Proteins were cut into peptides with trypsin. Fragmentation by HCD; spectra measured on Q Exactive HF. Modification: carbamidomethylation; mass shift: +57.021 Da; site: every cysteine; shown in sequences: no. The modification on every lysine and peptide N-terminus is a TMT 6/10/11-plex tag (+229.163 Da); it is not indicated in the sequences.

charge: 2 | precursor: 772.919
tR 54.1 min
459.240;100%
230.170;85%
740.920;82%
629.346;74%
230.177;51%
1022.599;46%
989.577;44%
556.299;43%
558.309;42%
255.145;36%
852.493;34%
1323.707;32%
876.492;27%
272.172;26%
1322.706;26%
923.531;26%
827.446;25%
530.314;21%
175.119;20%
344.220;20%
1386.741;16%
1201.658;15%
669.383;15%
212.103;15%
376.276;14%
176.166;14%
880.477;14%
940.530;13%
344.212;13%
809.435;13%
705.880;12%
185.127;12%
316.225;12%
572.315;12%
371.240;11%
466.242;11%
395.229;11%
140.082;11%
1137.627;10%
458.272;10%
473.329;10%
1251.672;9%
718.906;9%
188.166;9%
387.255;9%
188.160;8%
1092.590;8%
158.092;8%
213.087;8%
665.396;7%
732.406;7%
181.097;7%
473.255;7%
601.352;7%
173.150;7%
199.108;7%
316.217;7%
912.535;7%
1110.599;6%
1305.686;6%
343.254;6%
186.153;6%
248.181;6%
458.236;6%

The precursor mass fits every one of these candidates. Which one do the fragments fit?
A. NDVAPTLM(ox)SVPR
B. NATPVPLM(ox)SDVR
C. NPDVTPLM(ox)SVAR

A
Number of matched b and y ions: 10 for A, 2 for B and 3 for C.

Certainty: very strong
Identified fragments: 158.09 (y1-NH3) | 175.12 (y1) | 230.17 (whole tag) | 255.15 (y2-NH3) | 272.17 (y2) | 316.22 (a1) | 344.21 (b1) | 371.24 (y3) | 458.27 (y4) | 459.24 (b2) | 530.31 (a3) | 558.31 (b3) | 601.35 (a4) | 629.35 (b4) | 740.92 (prec-CH4SO++) | 809.44 (b6-H2O) | 827.45 (b6) | 852.49 (y8-CH4SO) | 912.54 (a7) | 923.53 (y9-CH4SO) | 940.53 (b7) | 1022.60 (y10-CH4SO) | 1110.60 (b9-CH4SO) | 1137.63 (y11-CH4SO)